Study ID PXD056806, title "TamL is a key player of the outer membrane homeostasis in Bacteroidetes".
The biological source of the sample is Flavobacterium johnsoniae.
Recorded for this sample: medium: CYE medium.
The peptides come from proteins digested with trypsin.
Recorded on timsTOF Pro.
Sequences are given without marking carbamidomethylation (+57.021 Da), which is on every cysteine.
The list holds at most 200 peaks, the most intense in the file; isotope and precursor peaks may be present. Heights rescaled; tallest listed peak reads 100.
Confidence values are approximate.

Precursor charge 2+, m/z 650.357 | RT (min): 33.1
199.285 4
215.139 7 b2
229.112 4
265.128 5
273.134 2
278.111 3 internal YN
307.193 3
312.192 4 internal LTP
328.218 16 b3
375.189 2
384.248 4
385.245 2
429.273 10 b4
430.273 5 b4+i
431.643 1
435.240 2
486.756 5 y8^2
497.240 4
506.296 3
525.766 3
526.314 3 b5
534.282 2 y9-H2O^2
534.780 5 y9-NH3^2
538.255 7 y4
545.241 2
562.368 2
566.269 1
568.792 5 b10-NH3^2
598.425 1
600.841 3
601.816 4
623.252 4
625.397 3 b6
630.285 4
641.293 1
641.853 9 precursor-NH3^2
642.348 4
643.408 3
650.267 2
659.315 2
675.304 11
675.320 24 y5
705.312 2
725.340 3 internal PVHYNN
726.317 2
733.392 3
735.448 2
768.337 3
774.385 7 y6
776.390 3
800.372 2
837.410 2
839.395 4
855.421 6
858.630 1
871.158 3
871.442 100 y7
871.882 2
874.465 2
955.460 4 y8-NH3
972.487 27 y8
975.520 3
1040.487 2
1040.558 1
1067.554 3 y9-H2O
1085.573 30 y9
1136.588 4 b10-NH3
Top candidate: TLLTPVHYNNK
Chance of being right: 0.99
Chemical formula: C59H94N16O17; Calculated monoisotopic mass: 1298.6983 Da; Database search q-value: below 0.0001; Source protein: Lipopolysaccharide biosynthesis protein (Fjoh_0352, A5FN30); Organism: Flavobacterium johnsoniae